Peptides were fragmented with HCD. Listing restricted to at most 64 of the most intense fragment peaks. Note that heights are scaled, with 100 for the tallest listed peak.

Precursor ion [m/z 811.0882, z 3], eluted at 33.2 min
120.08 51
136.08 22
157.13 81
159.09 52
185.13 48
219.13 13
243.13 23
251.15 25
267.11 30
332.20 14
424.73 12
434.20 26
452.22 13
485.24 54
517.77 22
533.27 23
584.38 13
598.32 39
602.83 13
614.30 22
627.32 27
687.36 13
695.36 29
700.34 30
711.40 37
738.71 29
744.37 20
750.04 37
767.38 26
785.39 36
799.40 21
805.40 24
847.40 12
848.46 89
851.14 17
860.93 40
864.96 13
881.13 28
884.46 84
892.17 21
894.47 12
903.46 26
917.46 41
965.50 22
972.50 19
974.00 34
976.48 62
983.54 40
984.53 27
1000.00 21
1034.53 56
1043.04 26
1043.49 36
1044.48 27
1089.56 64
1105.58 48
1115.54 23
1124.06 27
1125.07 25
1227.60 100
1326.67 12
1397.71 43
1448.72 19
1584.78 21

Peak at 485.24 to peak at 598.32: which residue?
The gap amounts to 113.08; the matching residue is leucine or isoleucine (L/I) at residue mass 113.08.

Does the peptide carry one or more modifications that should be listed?
No modifications to list.

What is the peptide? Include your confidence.
- AIFTGHSAVVEDVAWHLLHESL (prob. 99%)

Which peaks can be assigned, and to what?
b12 1227.60, y7 848.46, b9 884.46, a2 157.13, y8 1034.53, y4 485.24, W immonium 159.09, F immonium 120.08, y9 1105.58, b2 185.13, b14 1397.71, b17^2 917.46, b16^2 860.93, b10 983.54, y5 598.32, y6 711.40, b8 785.39, b18^2 974.00, int HE 267.11, y20^2 1124.06, b6 627.32, b8-H2O 767.38, int HL 251.15, prec-NH3^3 805.40, y8^2 517.77, b12^2 614.30, y18^2 1000.00, y12 1448.72, b3 332.20, y2 219.13, y10^2 602.83, y7^2 424.73, b13 1326.67

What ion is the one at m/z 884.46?
The ion b9 gives the peak at m/z 884.46; it corresponds to the first 9 residues (AIFTGHSAV), charge 1+.

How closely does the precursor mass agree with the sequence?
That is an error of +3.9 ppm, since the calculated m/z is 811.0850.

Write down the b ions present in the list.
b2, b3, b6, b8, b9, b10, b12, b13, b14, b16, b17 and b18.

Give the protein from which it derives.
Histone-binding protein RBBP7 (RBBP7, Q16576), residues 220 to 241.